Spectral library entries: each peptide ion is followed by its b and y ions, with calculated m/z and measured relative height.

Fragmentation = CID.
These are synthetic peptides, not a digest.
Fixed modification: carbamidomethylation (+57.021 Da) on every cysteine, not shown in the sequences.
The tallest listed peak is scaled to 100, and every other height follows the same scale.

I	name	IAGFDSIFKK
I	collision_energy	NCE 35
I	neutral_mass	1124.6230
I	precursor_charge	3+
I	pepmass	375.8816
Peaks
185.128[9.0] <b2>
211.642[1.0] <y3++>
311.700[8.0] <y5++>
422.276[3.0] <y3>
471.258[100.0] <y8++>
504.245[2.0] <b5>
506.777[75.0] <y9++>
//

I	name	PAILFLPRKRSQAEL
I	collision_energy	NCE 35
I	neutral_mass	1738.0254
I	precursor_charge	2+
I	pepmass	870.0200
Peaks
282.181[20.0] <b3>
395.265[16.0] <b4>
542.334[40.0] <b5>
596.888[20.0] <b10++>
599.357[8.0] <y10++>
640.404[8.0] <b11++>
655.418[20.0] <b6>
672.891[8.0] <y11++>
703.373[16.0] <y6>
704.433[16.0] <b12++>
729.433[12.0] <y12++>
739.951[16.0] <b13++>
785.975[8.0] <y13++>
804.473[100.0] <b14++>
821.494[8.0] <y14++>
831.468[24.0] <y7>
908.572[16.0] <b8>
1036.667[12.0] <b9>
1084.622[20.0] <y9>
1197.706[8.0] <y10>
1344.775[4.0] <y11>
//

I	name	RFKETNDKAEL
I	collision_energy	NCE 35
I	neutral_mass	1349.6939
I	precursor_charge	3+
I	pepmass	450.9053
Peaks
132.102[5.9] <y1>
281.161[14.7] <b4++>
304.177[2.9] <b2>
332.182[8.8] <y3>
345.177[79.4] <y6++>
388.706[5.9] <b6++>
395.701[2.9] <y7++>
432.272[35.3] <b3>
446.220[2.9] <b7++>
460.277[55.9] <y4>
510.267[17.7] <b8++>
545.786[23.5] <b9++>
561.314[5.9] <b4>
575.304[97.1] <y5>
610.307[82.4] <b10++>
689.346[100.0] <y6>
//

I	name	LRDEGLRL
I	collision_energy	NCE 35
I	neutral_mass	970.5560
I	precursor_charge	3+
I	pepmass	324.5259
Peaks
132.102[13.0] <y1>
193.113[14.0] <b3++>
201.147[10.0] <y3++>
229.658[33.0] <y4++>
257.635[75.0] <b4++>
270.192[30.0] <b2>
286.145[49.0] <b5++>
288.203[85.0] <y2>
294.179[2.0] <y5++>
342.687[24.0] <b6++>
351.693[18.0] <y6++>
385.219[17.0] <b3>
401.287[71.0] <y3>
420.738[69.0] <b7++>
429.743[76.0] <y7++>
458.309[100.0] <y4>
514.262[22.0] <b4>
571.283[14.0] <b5>
587.351[2.0] <y5>
//

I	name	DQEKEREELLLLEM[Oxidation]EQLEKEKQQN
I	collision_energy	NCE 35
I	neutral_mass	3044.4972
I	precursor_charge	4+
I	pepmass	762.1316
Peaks
244.093[10.0] <b2>
259.140[6.7] <y4++>
261.119[3.3] <y2>
373.135[10.0] <b3>
386.519[3.3] <b9+++>
387.709[10.0] <y6++>
389.178[3.3] <y3>
452.230[6.7] <y7++>
458.212[10.0] <b7++>
499.603[6.7] <b12+++>
501.230[6.7] <b4>
508.772[3.3] <y8++>
517.273[13.3] <y4>
522.733[10.0] <b8++>
554.938[6.7] <y13+++>
572.801[6.7] <y9++>
579.275[30.0] <b9++>
591.629[6.7] <b14+++>
630.273[13.3] <b5>
634.644[10.0] <b15+++>
635.817[50.0] <b10++>
637.323[13.3] <y10++>
646.315[30.0] <y5>
677.330[10.0] <b16+++>
692.359[100.0] <b11++>
710.840[20.0] <y11++>
715.024[16.7] <b17+++>
748.901[46.7] <b12++>
754.051[83.3] <y18+++>
774.410[16.7] <y6>
775.362[33.3] <y12++>
786.374[6.7] <b6>
800.737[20.0] <b19+++>
806.084[10.0] <y19+++>
813.423[43.3] <b13++>
831.904[86.7] <y13++>
843.751[13.3] <b20+++>
849.099[13.3] <y20+++>
886.940[33.3] <b14++>
888.446[76.7] <y14++>
891.797[40.0] <y21+++>
903.453[16.7] <y7>
915.417[10.0] <b7>
929.136[36.7] <b22+++>
934.811[23.3] <y22+++>
944.988[30.0] <y15++>
951.462[23.3] <b15++>
971.822[3.3] <b23+++>
977.497[3.3] <y23+++>
1001.530[16.7] <y16++>
1015.491[26.7] <b16++>
1016.537[23.3] <y8>
1044.459[6.7] <b8>
1066.051[3.3] <y17++>
1072.033[6.7] <b17++>
1130.573[3.3] <y18++>
1136.554[13.3] <b18++>
1144.596[3.3] <y9>
1157.543[6.7] <b9>
1200.602[3.3] <b19++>
1265.123[3.3] <b20++>
1270.627[10.0] <b10>
1273.144[3.3] <y20++>
1383.711[6.7] <b11>
//

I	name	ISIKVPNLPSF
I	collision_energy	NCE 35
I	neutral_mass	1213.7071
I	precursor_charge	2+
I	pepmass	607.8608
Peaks
201.123[1.0] <b2>
253.118[5.0] <y2>
314.207[2.0] <b3>
350.171[100.0] <y3>
442.302[16.0] <b4>
463.255[4.0] <y4>
481.805[4.0] <b9++>
525.321[21.0] <b10++>
541.371[32.0] <b5>
577.298[2.0] <y5>
674.351[35.0] <y6>
752.466[2.0] <b7>
773.419[33.0] <y7>
865.551[100.0] <b8>
901.514[17.0] <y8>
1014.598[7.0] <y9>
1049.635[2.0] <b10>
1101.630[2.0] <y10>
//

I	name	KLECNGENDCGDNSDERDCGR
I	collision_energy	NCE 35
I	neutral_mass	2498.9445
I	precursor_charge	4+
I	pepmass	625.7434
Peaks
242.186[5.6] <b2>
332.153[3.4] <y5++>
351.666[3.4] <b6++>
371.229[16.9] <b3>
392.171[3.4] <y3>
396.674[37.1] <y6++>
408.495[4.5] <y10+++>
416.187[12.4] <b7++>
427.502[2.2] <y11+++>
454.188[4.5] <y7++>
473.208[11.2] <b8++>
480.846[34.8] <y12+++>
497.704[10.1] <y8++>
519.188[27.0] <y13+++>
531.260[57.3] <b4>
554.725[27.0] <y9++>
557.202[75.3] <y14+++>
600.217[5.6] <y15+++>
610.737[34.8] <b10++>
612.239[47.2] <y10++>
619.224[3.4] <y16+++>
639.248[1.1] <b11++>
640.750[100.0] <y11++>
645.302[6.7] <b5>
657.238[5.6] <y17+++>
663.299[1.1] <y5>
696.761[4.5] <b12++>
702.324[9.0] <b6>
703.601[3.4] <b18+++>
710.582[15.7] <y18+++>
720.765[92.1] <y12++>
753.783[5.6] <b13++>
778.278[52.8] <y13++>
791.290[1.1] <y20+++>
797.299[1.1] <b14++>
831.367[34.8] <b7>
835.300[77.5] <y14++>
854.812[6.7] <b15++>
899.821[3.4] <y15++>
919.334[2.2] <b16++>
928.332[4.5] <y16++>
945.409[9.0] <b8>
1060.436[6.7] <b9>
//

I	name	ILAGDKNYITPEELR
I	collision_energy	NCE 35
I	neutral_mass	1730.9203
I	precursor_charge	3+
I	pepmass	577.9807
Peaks
227.175[17.0] <b2>
288.203[5.0] <y2>
298.213[4.0] <b3>
322.174[59.0] <y5++>
372.698[38.0] <y6++>
417.246[4.0] <y3>
429.240[4.0] <y7++>
438.235[13.0] <b8++>
470.261[5.0] <b5>
494.777[40.0] <b9++>
545.301[48.0] <b10++>
546.288[41.0] <y4>
643.341[95.0] <y5>
689.354[2.0] <y11++>
712.399[1.0] <b7>
717.865[9.0] <y12++>
722.870[1.0] <b13++>
744.389[100.0] <y6>
753.383[77.0] <y13++>
809.925[8.0] <y14++>
857.473[4.0] <y7>
875.462[33.0] <b8>
988.546[15.0] <b9>
1089.594[16.0] <b10>
//

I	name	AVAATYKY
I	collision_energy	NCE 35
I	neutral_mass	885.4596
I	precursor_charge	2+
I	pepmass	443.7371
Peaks
171.113[32.0] <b2>
182.081[31.0] <y1>
242.150[14.0] <b3>
310.176[3.0] <y2>
313.187[11.0] <b4>
353.200[11.0] <b7++>
358.684[3.0] <y6++>
408.219[1.0] <y7++>
414.235[10.0] <b5>
473.239[14.0] <y3>
574.287[27.0] <y4>
577.298[13.0] <b6>
645.324[21.0] <y5>
705.393[45.0] <b7>
716.361[100.0] <y6>
//

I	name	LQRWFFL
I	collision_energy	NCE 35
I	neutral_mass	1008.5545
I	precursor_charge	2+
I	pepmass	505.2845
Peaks
242.150[6.0] <b2>
279.170[51.0] <y2>
366.203[4.0] <b5++>
398.251[12.0] <b3>
426.239[100.0] <y3>
439.737[97.0] <b6++>
448.742[12.0] <y6++>
584.330[12.0] <b4>
612.318[5.0] <y4>
731.399[58.0] <b5>
768.419[21.0] <y5>
878.467[26.0] <b6>
896.478[5.0] <y6>
//